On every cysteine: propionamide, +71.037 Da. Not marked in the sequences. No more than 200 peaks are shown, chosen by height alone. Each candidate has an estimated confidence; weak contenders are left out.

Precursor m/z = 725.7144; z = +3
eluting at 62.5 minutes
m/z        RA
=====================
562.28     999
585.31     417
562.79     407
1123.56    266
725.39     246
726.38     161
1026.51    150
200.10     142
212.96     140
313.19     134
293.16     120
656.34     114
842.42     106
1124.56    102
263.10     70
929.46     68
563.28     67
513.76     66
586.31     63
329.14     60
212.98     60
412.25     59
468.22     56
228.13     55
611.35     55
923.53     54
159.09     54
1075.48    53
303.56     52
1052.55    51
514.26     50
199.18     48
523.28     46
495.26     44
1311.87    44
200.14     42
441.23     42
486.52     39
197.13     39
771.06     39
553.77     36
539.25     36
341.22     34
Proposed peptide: AQLVQALQAEPPSWAPGQQR [0.99]
Modified residues: none | Calculated mass: 2174.1232 Da | Mass error: -0.9 ppm | Cleavages seen: 11 of 19 | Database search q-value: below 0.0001 | Protein match: Chloride voltage-gated channel Ka (CLCNKA, E1B792) | Location: 597-616 | Organism: Bos taurus | Measured neutral mass: 2174.121 Da | Residues whose order the peaks leave open: A1-Q2, Q5-A6, L7-A9, P16-R20
Marked peaks: {"585.31": "y5", "293.16": "y5++", "656.34": "y6 +A", "842.42": "y7 +W", "929.46": "y8 +S", "1026.51": "y9 +P", "513.76": "y9++", "1123.56": "y10 +P", "562.28": "y10++", "200.10": "b2 +AQ", "313.19": "b3 +L", "412.25": "b4 +V", "611.35": "b6 +QA", "923.53": "b9 +LQA", "553.77": "y10-NH3++", "523.28": "b5-NH3", "200.14": "int(VQ-CO)", "228.13": "int(VQ)", "329.14": "int(QAE)", "341.22": "int(QLV)", "468.22": "int(PPSW)", "159.09": "W immonium", "514.26": "y9++ 13C", "562.79": "y10++ 13C", "563.28": "y10++ 13C2", "586.31": "y5 13C", "1124.56": "y10 13C"}

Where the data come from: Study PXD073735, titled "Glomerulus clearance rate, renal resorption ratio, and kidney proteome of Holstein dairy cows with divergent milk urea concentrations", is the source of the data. The sample was sourced from Bos taurus. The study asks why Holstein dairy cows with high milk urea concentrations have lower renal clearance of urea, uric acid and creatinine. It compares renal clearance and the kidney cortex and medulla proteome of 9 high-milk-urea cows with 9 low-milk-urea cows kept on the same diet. Sample conditions: strain: German Holstein; material: kidney cortex and medulla; medium: total mixed ration, 15% crude protein. Protein cleavage by trypsin. For these measurements the instrument was Q Exactive HF.